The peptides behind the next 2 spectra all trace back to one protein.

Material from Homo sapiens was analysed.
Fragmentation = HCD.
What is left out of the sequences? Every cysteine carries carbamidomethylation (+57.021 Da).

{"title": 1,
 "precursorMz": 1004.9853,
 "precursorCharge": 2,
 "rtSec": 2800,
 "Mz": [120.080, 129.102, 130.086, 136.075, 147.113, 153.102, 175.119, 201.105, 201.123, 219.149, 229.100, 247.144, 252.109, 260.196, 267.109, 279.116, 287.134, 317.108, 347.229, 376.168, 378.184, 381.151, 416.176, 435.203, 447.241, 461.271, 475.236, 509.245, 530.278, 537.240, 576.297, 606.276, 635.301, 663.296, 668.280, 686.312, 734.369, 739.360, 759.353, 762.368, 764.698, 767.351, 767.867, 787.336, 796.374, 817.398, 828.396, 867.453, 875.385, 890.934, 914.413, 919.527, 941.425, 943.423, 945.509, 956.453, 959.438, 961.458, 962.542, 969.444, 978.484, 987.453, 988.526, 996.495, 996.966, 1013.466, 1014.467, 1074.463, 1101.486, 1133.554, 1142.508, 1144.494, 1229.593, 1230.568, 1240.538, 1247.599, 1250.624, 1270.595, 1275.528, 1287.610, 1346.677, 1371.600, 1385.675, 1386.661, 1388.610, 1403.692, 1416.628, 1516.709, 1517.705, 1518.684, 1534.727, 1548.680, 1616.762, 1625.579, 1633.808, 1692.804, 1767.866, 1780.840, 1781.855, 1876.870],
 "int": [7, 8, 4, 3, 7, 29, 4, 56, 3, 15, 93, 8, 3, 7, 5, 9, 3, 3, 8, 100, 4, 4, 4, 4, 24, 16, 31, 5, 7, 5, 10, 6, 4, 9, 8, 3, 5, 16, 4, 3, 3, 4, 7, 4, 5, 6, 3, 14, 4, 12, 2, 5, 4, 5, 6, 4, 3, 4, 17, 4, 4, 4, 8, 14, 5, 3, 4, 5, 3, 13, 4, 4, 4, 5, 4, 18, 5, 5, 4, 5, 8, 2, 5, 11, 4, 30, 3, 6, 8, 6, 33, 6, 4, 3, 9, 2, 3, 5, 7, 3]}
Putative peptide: PMFVMGVNHEKYDNSLK (0.99)
Peak annotations: 147.113 y1, 260.196 y2, 347.229 y3, 461.271 y4, 576.297 y5, 739.360 y6, 867.453 y7, 996.495 y8, 1133.554 y9, 1247.599 y10, 1346.677 y11, 1403.692 y12, 1534.727 y13, 767.867 y13²⁺, 1633.808 y14, 817.398 y14²⁺, 890.934 y15²⁺, 956.453 y16²⁺, 229.100 b2, 376.168 b3, 475.236 b4, 606.276 b5, 663.296 b6, 762.368 b7, 1013.466 b9, 1142.508 b10, 1270.595 b11, 1548.680 b13, 875.385 b15²⁺, 129.102 y1-H2O, 130.086 y1-NH3, 978.484 y8-H2O, 1229.593 y10-H2O, 1230.568 y10-NH3, 1385.675 y12-H2O, 1386.661 y12-NH3, 1516.709 y13-H2O, 1517.705 y13-NH3, 759.353 y13-NH3²⁺, 1616.762 y14-NH3, 1416.628 b12-NH3, 201.105 a2, 447.241 a4, 635.301 a6, 734.369 a7, 201.123 int. SL, 219.149 int. FV-CO, 247.144 int. FV, 252.109 int. NH, 267.109 int. HE, 279.116 int. MF, 317.108 int. DNS, 378.184 int. MFV, 381.151 int. NHE, 435.203 int. FVMG, 509.245 int. NHEK, 120.080 immonium F, 136.075 immonium Y, 1014.467 b9 M+1

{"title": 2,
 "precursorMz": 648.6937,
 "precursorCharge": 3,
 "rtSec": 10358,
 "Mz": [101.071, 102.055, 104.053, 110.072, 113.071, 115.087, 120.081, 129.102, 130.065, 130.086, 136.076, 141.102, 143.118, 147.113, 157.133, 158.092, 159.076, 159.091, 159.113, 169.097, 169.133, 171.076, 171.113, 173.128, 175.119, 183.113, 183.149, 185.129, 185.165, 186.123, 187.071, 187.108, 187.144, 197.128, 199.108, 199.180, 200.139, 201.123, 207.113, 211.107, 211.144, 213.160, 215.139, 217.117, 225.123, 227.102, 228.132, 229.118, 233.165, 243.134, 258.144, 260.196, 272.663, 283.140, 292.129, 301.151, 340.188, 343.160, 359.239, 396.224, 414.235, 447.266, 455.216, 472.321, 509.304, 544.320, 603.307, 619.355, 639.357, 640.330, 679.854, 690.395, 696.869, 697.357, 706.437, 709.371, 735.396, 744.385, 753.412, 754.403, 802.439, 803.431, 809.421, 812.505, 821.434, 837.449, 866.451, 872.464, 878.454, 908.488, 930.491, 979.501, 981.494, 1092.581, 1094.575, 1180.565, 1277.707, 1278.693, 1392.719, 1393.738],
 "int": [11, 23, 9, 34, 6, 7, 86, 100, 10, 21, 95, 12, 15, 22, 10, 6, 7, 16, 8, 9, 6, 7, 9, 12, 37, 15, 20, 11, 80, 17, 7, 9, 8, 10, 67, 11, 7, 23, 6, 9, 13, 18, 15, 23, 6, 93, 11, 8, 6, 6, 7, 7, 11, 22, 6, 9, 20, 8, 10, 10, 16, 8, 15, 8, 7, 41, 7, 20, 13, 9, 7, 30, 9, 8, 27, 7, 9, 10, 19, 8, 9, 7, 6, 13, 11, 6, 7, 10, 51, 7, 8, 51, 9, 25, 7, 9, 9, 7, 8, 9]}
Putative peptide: VIPELN(+0.98)GKLTGMAFRVPT (0.99)
Peak annotations: 217.117 y2, 619.355 y5, 690.395 y6, 821.434 y7, 878.454 y8, 979.501 y9, 1092.581 y10, 1277.707 y12, 639.357 y12²⁺, 1392.719 y13, 696.869 y13²⁺, 753.412 y14²⁺, 866.451 y16²⁺, 213.160 b2, 102.055 y1-H2O, 199.108 y2-H2O, 228.132 y4-NH3²⁺, 803.431 y7-H2O, 809.421 y15-NH3²⁺, 185.165 a2, 301.151 int. N(+0.98)GK, 340.188 int. IPE, 414.235 int. LN(+0.98)GK, 455.216 int. PELN(+0.98), 640.330 int. PELN(+0.98)GK, 104.053 immonium M, 120.081 immonium F

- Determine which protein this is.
  Glyceraldehyde-3-phosphate dehydrogenase (GAPDH, P04406).

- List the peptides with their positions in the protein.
  PMFVMGVNHEKYDNSLK (129-145), VIPELNGKLTGMAFRVPT (220-237).

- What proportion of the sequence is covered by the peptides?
  The peptides cover 35 of the 335 residues, i.e. 10%.